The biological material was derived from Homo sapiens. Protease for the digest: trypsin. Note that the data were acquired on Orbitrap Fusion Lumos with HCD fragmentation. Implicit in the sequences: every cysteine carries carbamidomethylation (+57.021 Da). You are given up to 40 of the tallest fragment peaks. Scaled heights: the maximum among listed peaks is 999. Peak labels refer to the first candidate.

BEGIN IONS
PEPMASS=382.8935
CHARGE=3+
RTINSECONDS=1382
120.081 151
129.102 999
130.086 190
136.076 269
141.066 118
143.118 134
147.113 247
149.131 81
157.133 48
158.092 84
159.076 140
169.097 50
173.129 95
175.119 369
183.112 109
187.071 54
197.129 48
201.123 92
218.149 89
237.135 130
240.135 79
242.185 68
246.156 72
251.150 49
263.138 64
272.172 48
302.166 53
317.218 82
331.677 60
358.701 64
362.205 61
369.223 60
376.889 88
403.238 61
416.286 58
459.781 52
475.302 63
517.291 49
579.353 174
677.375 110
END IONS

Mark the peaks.
y1 (175.119), y2 (246.156), y4 (475.302), y6 (677.375), y7^2 (403.238), y8^2 (459.781), y1-NH3 (158.092), a2 (201.123), parent-H2O^3 (376.889)

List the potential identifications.
EVIKAMTKAR, probability 0.99